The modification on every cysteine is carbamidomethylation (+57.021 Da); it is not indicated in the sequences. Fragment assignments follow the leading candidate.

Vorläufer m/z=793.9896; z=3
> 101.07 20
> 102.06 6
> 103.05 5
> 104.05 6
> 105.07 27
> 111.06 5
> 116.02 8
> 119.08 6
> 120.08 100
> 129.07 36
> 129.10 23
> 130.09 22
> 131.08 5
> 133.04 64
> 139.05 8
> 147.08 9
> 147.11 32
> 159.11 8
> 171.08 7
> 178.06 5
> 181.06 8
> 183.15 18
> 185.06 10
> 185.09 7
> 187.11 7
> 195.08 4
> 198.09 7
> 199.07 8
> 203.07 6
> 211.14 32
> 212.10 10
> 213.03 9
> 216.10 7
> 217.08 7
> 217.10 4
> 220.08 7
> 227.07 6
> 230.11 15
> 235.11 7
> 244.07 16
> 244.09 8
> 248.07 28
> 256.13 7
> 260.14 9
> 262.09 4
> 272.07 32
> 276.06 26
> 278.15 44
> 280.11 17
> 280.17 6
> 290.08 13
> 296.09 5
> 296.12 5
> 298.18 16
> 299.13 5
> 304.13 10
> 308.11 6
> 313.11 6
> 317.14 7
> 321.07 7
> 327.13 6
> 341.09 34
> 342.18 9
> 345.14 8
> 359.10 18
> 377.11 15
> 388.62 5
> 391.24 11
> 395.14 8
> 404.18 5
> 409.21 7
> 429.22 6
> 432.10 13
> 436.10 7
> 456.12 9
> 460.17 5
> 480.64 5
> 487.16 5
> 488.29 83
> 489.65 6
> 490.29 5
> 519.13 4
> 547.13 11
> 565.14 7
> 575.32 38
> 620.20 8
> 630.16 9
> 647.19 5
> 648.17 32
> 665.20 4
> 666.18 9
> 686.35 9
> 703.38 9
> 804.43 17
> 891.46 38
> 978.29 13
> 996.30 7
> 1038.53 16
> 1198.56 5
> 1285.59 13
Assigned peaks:
y1	147.11
y2	278.15
y3	391.24
y4	488.29
y5	575.32
y6	703.38
y7	804.43
y8	891.46
y9	1038.53
y10	1198.56
y11	1285.59
b2	290.08
b4	565.14
b5	666.18
b8	996.30
y1-H2O	129.10
y1-NH3	130.09
y2-H2O	260.14
y6-NH3	686.35
b2-H2O	272.07
b3-H2O	432.10
b4-H2O	547.13
b5-H2O	648.17
b8-H2O	978.29
a1	102.06
a2	262.09
int SV-CO	159.11
int PL-CO	183.15
int DS-H2O	185.06
int SP	185.09
int SV	187.11
int QS-H2O	198.09
int DT-H2O	199.07
int DS	203.07
int PL	211.14
int TQ-H2O	212.10
int QS	216.10
int DT	217.08
int FS-H2O	217.10
int SC-CO	220.08
int TQ	230.11
int FS	235.11
int QD	244.09
int SC	248.07
int CD	276.06
int CF-CO	280.11
int SPL-H2O	280.17
int SPL	298.18
int STQ-H2O	299.13
int CF	308.11
int STQ	317.14
int CC	321.07
int DTQ-H2O	327.13
int PLM	342.18
int DTQ	345.14
int CDT-H2O	359.10
int CDT	377.11
int SCF	395.14
int STQS	404.18
int SPLM	429.22
int CCD	436.10
int DTQD	460.17
immonium Q	101.07
immonium M	104.05
immonium F	120.08
immonium C(cam)	133.04
Assignment: ECCDTQDSVSCFSTQSPLMK, almost certain
Molecular formula: C94H150N26O38S4 | From protein: Vitamin D-binding protein (Gc, P04276) | Residues the ladder does not order: E1-C2, C3-D4, Q6-S8

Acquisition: The sample material stems from Rattus norvegicus. Scent marks, urine or clitoral gland extracts diluted in 25 mM ammonium bicarbonate, in-solution trypsin digestion; nanoLC C18 (50 cm) 3-40% acetonitrile gradient, Q Exactive or Q Exactive HF, DDA top-10 HCD, label-free quantification. Sample conditions: method: nanoLC-MS/MS, data-dependent acquisition, label-free. Enzymatic digestion was performed using trypsin.